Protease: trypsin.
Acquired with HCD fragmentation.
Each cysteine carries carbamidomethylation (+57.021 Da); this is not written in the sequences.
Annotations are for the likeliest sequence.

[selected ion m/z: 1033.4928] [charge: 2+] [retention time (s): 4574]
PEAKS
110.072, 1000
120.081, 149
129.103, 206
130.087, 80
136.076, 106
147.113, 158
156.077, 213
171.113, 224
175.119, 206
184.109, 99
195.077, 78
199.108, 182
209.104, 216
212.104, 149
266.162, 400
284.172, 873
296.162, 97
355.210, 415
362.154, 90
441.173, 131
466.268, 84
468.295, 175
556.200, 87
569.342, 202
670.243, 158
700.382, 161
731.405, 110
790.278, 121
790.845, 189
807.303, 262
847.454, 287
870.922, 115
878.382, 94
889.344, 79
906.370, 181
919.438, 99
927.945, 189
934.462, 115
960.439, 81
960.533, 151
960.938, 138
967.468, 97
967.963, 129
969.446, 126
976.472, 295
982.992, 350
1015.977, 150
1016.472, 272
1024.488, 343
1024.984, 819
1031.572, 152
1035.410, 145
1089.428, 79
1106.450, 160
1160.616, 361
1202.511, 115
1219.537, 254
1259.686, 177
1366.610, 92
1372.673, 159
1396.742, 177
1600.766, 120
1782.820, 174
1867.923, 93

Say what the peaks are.
y1 = 147.113 | y2 = 284.172 | y3 = 355.210 | y4 = 468.295 | y5 = 569.342 | y6 = 700.382 | y7 = 847.454 | y8 = 960.533 | y9 = 1031.572 | y10 = 1160.616 | y11 = 1259.686 | y12 = 1396.742 | y15^2+ = 870.922 | y16^2+ = 927.945 | y17^2+ = 976.472 | b2 = 212.104 | b4 = 441.173 | b6 = 670.243 | b7 = 807.303 | b8 = 906.370 | b9 = 1035.410 | b10 = 1106.450 | b11 = 1219.537 | b12 = 1366.610 | b16 = 1782.820 | b17^2+ = 960.439 | y1-H2O = 129.103 | y1-NH3 = 130.087 | y2-H2O = 266.162 | y16-NH3^2+ = 919.438 | y17-H2O^2+ = 967.468 | y17-NH3^2+ = 967.963 | b2-NH3 = 195.077 | b7-NH3 = 790.278 | b8-NH3 = 889.344 | b10-NH3 = 1089.428 | b11-NH3 = 1202.511 | b14-H2O^2+ = 790.845 | a2 = 184.109 | a8 = 878.382 | p-H2O^2+ = 1024.488 | p-NH3^2+ = 1024.984 | internal AH = 209.104 | internal PNDND = 556.200 | Imm-H = 110.072 | Imm-F = 120.081 | b17^2+ M+1 = 960.938

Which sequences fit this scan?
NPNDNDHVEAIFMTLAHK
How sure: 98%

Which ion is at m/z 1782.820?
The signal at m/z 1782.820 is annotated b16: the first 16 residues (NPNDNDHVEAIFMTLA), charge 1+.

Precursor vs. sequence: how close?
Theoretical m/z = 1033.4916, thus error = +1.1 ppm.

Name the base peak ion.
What appears at m/z 110.072 is Imm-H, namely the immonium ion of histidine.